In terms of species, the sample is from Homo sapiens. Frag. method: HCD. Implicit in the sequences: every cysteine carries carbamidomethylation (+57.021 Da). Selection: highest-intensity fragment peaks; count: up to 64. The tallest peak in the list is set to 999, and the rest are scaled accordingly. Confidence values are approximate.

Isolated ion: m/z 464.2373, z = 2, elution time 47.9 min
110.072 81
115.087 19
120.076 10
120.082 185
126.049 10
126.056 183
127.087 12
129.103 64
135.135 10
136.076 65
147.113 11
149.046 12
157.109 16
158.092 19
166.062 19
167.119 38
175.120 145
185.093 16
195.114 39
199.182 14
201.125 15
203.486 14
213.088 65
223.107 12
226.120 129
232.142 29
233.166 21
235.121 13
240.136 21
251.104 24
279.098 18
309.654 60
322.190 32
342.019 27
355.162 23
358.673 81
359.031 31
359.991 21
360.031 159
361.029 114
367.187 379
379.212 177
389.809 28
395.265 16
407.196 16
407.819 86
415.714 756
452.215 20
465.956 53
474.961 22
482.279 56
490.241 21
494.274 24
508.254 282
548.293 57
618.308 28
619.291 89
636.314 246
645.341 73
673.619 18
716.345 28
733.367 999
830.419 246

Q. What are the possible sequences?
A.
* PPPQEFGR	very likely, 90%

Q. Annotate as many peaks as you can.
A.
m/z 120.08: immonium F
m/z 157.11: y1-H2O+
m/z 158.09: y1-NH3+
m/z 167.12: a2+
m/z 175.12: y1+
m/z 195.11: b2+
m/z 226.12: PQ internal
m/z 232.14: y2+
m/z 309.65: y5-H2O++
m/z 355.16: PQE internal
m/z 358.67: y6-NH3++
m/z 367.19: y6++
m/z 379.21: y3+
m/z 407.20: y7-NH3++
m/z 415.71: y7++
m/z 452.22: PPQE internal
m/z 490.24: y4-H2O+
m/z 508.25: y4+
m/z 618.31: y5-H2O+
m/z 619.29: y5-NH3+
m/z 636.31: y5+
m/z 716.35: y6-NH3+
m/z 733.37: y6+
m/z 830.42: y7+

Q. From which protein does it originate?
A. TBC1 domain family member 25 (TBC1D25, Q3MII6), residues 606 to 613.

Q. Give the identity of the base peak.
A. m/z 733.367 is assigned as y6+, that is, the last 6 residues (PQEFGR), charge 1+.

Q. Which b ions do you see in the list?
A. b2.

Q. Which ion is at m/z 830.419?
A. The identity of the m/z 830.419 peak is y7+: the last 7 residues (PPQEFGR), charge 1+.